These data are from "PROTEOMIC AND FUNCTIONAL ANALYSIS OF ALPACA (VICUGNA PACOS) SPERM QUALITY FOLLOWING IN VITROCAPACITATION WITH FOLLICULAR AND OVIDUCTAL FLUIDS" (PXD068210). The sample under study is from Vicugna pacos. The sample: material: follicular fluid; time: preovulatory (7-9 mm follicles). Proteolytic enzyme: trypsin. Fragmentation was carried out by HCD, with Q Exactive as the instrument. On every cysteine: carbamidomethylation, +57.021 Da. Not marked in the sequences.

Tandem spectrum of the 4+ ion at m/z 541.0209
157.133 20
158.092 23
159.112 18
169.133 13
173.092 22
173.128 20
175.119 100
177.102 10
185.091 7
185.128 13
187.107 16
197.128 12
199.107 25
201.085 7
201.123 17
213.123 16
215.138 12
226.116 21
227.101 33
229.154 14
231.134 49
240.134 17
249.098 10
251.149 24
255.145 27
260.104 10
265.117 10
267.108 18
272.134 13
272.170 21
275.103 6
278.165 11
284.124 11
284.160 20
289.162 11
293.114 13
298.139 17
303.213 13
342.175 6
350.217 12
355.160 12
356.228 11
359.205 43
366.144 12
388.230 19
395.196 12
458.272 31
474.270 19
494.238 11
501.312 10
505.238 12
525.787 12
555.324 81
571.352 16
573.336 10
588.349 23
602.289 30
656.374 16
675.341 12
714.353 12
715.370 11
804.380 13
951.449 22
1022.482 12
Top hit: LKPEPEALCTAFQ[Deamidated]ENEKR
Certainty: very likely, 85%
Lower-ranked matches: other - long shot, 15%
Modified residues: deamidation on Q13 | Intensity explained: 16% | Bonds covered: 6 of 17 | Protein match: Albumin (ALB, A0A6I9IHM8) | Protein's organism: Vicugna pacos | Residues whose order the peaks leave open: L1-T10, E14-E16
Ion assignments:
157.133 20 n/a
158.092 23 y1-NH3
159.112 18 n/a
169.133 13 n/a
173.092 22 n/a
173.128 20 n/a
175.119 100 y1
177.102 10 n/a
185.091 7 n/a
185.128 13 n/a
187.107 16 n/a
197.128 12 n/a
199.107 25 n/a
201.085 7 n/a
201.123 17 n/a
213.123 16 n/a
215.138 12 n/a
226.116 21 n/a
227.101 33 n/a
229.154 14 n/a
231.134 49 n/a
240.134 17 n/a
249.098 10 n/a
251.149 24 n/a
255.145 27 n/a
260.104 10 n/a
265.117 10 n/a
267.108 18 n/a
272.134 13 n/a
272.170 21 n/a
275.103 6 n/a
278.165 11 n/a
284.124 11 n/a
284.160 20 n/a
289.162 11 n/a
293.114 13 n/a
298.139 17 n/a
303.213 13 y2
342.175 6 n/a
350.217 12 n/a
355.160 12 n/a
356.228 11 n/a
359.205 43 n/a
366.144 12 n/a
388.230 19 n/a
395.196 12 n/a
458.272 31 n/a
474.270 19 n/a
494.238 11 n/a
501.312 10 n/a
505.238 12 n/a
525.787 12 n/a
555.324 81 n/a
571.352 16 n/a
573.336 10 n/a
588.349 23 n/a
602.289 30 n/a
656.374 16 n/a
675.341 12 y5
714.353 12 n/a
715.370 11 n/a
804.380 13 y6
951.449 22 y7
1022.482 12 y8